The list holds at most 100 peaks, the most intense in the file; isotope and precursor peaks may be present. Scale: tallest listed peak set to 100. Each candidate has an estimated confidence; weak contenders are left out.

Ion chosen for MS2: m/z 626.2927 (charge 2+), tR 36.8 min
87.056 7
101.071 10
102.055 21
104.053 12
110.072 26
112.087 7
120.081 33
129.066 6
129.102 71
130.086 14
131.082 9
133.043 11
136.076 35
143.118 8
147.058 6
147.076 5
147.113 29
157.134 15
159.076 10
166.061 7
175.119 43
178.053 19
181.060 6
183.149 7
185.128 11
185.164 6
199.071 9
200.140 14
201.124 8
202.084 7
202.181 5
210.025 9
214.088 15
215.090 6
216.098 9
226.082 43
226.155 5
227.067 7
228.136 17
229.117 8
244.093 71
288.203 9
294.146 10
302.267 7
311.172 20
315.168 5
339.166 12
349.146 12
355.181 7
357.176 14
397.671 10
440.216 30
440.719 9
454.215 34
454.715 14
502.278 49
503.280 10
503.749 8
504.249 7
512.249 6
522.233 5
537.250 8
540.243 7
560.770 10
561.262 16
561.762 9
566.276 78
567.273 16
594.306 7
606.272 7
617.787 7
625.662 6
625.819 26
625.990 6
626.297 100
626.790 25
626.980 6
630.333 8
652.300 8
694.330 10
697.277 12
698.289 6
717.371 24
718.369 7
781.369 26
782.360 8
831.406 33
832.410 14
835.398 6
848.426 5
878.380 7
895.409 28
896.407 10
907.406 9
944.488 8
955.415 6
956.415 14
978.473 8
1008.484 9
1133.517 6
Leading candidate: ENINSQPFM(+15.99)R, 99%
Molecular formula: C52H82N16O18S; Calculated monoisotopic mass: 1250.5714 Da; Error: -0.4 ppm; Matched intensity: 45%; Backbone bonds with an ion: 6 of 9; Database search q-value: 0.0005; Taxon: Ectocarpus siliculosus; Specificity: one end was not made by the enzyme; Order taken from the database: E1-N2, P7-M9
Peak labels: 87.056 Imm-N, 101.071 Imm-Q, 102.055 a1, 104.053 Imm-M, 112.087 Imm-R-NH3, 120.081 Imm-F, 175.119 y1, 216.098 a2, 226.082 b2-H2O, 227.067 b2-NH3, 244.093 b2, 315.168 int INS, 339.166 b3-H2O, 357.176 b3, 502.278 y4-CH4SO, 503.280 y4-CH4SO isotope, 540.243 b5-H2O, 566.276 y4, 626.297 precursor²⁺, 630.333 y5-CH4SO, 694.330 y5, 717.371 y6-CH4SO, 718.369 y6-CH4SO isotope, 781.369 y6, 831.406 y7-CH4SO, 832.410 y7-CH4SO isotope, 878.380 y7-NH3, 895.409 y7, 896.407 y7 isotope

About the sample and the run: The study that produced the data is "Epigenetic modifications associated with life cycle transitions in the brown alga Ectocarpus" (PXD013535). Sample source (organism): Ectocarpus siliculosus. Protease used: trypsin. Spectra were recorded on Q Exactive HF-X using HCD fragmentation.